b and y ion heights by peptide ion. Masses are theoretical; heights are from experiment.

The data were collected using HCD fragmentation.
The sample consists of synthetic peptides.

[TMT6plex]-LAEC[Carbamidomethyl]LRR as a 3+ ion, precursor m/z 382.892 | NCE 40
- 166.114|1 y2 2+
- 175.119|100 y1
- 222.656|3 y3 2+
- 302.671|11 y4 2+
- 331.220|2 y2
- 343.254|86 b1
- 367.192|3 y5 2+
- 402.711|12 y6 2+
- 414.291|64 b2
- 444.304|2 y3
- 543.334|28 b3
- 604.335|3 y4
- 703.365|5 b4
- 733.377|1 y5
- 804.414|3 y6

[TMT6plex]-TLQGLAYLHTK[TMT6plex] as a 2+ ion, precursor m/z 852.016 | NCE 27
- 331.218|40 b1
- 376.276|89 y1
- 444.302|42 b2
- 477.323|100 y2
- 572.361|67 b3
- 614.382|92 y3
- 629.382|23 b4
- 630.369|14 y9 2+
- 686.911|12 y10 2+
- 727.466|53 y4
- 742.466|54 b5
- 813.503|60 b6
- 890.530|56 y5
- 961.567|37 y6
- 976.567|73 b7
- 1089.651|59 b8
- 1131.672|50 y8
- 1226.709|39 b9
- 1259.731|26 y9
- 1327.757|17 b10
- 1372.815|14 y10

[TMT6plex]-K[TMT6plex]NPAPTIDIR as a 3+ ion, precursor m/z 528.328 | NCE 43
- 175.119|26 y1
- 288.203|100 y2
- 294.218|7 b1 2+
- 351.239|36 b2 2+
- 399.766|15 b3 2+
- 403.230|1 y3
- 435.284|25 b4 2+
- 483.810|2 b5 2+
- 534.334|9 b6 2+
- 587.428|3 b1
- 617.362|1 y5
- 648.390|10 b8 2+
- 701.471|5 b2
- 714.414|11 y6
- 869.561|2 b4
- 882.504|3 y8
- 996.547|1 y9

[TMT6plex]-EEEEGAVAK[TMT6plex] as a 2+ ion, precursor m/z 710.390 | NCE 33
- 359.213|46 b1
- 376.276|100 y1
- 447.313|80 y2
- 488.255|50 b2
- 546.381|53 y3
- 617.298|58 b3
- 617.418|20 y4
- 674.440|68 y5
- 746.341|45 b4
- 803.362|23 b5
- 803.482|31 y6
- 874.399|49 b6
- 932.525|38 y7
- 973.468|57 b7
- 1044.505|30 b8
- 1061.568|44 y8

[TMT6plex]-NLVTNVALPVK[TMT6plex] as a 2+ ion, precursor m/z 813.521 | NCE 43
- 344.213|73 b1
- 376.276|53 y1
- 457.297|70 b2
- 475.344|8 y2
- 556.366|43 b3
- 572.397|100 y3
- 657.413|19 b4
- 685.481|15 y4
- 756.518|12 y5
- 771.456|41 b5
- 855.586|3 y6
- 870.525|25 b6
- 941.562|29 b7
- 969.629|2 y7
- 1054.646|7 b8
- 1070.677|1 y8

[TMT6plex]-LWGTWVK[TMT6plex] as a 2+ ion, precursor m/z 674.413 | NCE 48
- 343.254|100 b1
- 376.276|76 y1
- 475.344|34 y2
- 529.334|20 b2
- 586.355|28 b3
- 661.423|15 y3
- 687.403|22 b4
- 762.471|5 y4
- 819.493|9 y5
- 873.482|3 b5
- 1005.572|3 y6

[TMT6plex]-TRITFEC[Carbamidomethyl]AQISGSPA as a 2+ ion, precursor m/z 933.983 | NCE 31
- 187.108|100 y2
- 274.140|10 y3
- 331.161|2 y4
- 331.218|1 b1
- 418.193|3 y5
- 487.319|3 b2
- 531.277|2 y6
- 569.300|4 b7 2+
- 600.403|2 b3
- 604.818|7 b8 2+
- 668.848|96 b9 2+
- 701.451|2 b4
- 725.390|44 b10 2+
- 768.906|38 b11 2+
- 797.416|37 b12 2+
- 840.932|86 b13 2+
- 848.519|2 b5
- 889.459|4 b14 2+
- 977.562|8 b6
- 1137.592|2 b7
- 1208.630|7 b8
- 1336.688|15 b9
- 1449.772|9 b10
- 1536.804|4 b11
- 1593.826|3 b12
- 1680.858|11 b13